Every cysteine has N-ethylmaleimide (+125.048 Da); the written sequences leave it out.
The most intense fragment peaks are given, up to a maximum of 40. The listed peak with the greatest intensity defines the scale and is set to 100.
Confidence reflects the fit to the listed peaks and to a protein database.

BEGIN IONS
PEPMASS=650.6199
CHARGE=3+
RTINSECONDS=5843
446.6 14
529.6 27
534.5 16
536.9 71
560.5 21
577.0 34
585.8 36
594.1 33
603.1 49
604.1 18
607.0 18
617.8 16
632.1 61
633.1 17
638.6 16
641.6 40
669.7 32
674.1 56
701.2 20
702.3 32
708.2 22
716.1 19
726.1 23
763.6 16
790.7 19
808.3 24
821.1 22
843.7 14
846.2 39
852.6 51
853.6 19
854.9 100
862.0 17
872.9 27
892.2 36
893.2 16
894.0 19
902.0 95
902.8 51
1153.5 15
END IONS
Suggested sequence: HMSEFMECNLDELVK
Certainty: 99%
Molecular formula: C83H128N20O28S3; Theoretical neutral mass: 1948.8369 Da; Precursor mass error: +0.5 ppm; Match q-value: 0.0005; Measured neutral mass: 1948.838 Da; Stretches of unproven order: H1-F5, D11-L13
Annotated peaks: b7^2 = 446.6; y8^2 = 529.6; b8^2 = 560.5; y9^2 = 594.1; y5 = 603.1; y5+i = 604.1; b9^2 = 617.8; b5 = 632.1; b5+i = 633.1; b10^2 = 674.1; y6 = 716.1; b13-H2O^2 = 843.7; b13^2 = 852.6; b7 = 892.2; b7+i = 893.2; b14^2 = 902.0

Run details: Digestion was done with trypsin. The fragmentation method was CID, and the measurements were made on Orbitrap Fusion Lumos. Fragment m/z values are accurate only to about 0.5.